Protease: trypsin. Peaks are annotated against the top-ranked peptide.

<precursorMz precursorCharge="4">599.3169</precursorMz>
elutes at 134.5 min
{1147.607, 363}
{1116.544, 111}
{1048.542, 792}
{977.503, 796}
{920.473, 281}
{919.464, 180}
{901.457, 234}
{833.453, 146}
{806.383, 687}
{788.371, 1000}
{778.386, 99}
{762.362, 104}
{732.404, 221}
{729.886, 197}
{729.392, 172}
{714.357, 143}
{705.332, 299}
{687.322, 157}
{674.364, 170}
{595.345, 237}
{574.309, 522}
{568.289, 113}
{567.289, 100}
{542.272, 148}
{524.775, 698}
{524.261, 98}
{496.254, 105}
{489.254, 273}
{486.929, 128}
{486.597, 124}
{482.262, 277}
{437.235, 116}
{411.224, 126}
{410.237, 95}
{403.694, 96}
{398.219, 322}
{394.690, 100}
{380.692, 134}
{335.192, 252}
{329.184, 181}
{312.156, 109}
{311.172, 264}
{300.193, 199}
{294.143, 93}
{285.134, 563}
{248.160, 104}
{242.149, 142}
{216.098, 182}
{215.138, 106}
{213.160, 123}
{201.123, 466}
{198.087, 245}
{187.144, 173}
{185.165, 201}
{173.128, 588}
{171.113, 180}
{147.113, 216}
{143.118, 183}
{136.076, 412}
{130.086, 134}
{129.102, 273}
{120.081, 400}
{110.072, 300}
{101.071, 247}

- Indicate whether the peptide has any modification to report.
  The answer is no.

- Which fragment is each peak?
  y(1)	147.113
y(2)	248.160
y(3)	335.192
y(4)	482.262
y(5)	595.345
y(6)	732.404
y(7)	833.453
y(9)	977.503
y(9)²⁺	489.254
y(10)	1048.542
y(10)²⁺	524.775
y(11)	1147.607
y(11)²⁺	574.309
y(13)²⁺	674.364
b(2)	285.134
b(3)	398.219
b(5)	542.272
b(6)	705.332
b(7)	806.383
b(7)²⁺	403.694
b(8)	919.464
b(9)²⁺	524.261
y(1)-H2O	129.102
y(1)-NH3	130.086
y(14)-H2O²⁺	729.392
y(14)-NH3²⁺	729.886
b(6)-H2O	687.322
b(7)-H2O	788.371
b(7)-H2O²⁺	394.690
b(8)-H2O	901.457
b(10)-H2O	1116.544
a(7)	778.386
int. LG-CO	143.118
int. LG	171.113
int. SI-CO	173.128
int. IV-CO	185.165
int. TI-CO	187.144
int. QS-H2O	198.087
int. SI	201.123
int. IV	213.160
int. TI	215.138
int. QS	216.098
int. IQ	242.149
int. SIV	300.193
int. IQS-H2O	311.172
int. IQS	329.184
imm(Q)	101.071
imm(H)	110.072
imm(F)	120.081
imm(Y)	136.076

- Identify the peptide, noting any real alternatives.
  FHLGSYTIQSIVAGSTHLFSTK
How sure: confident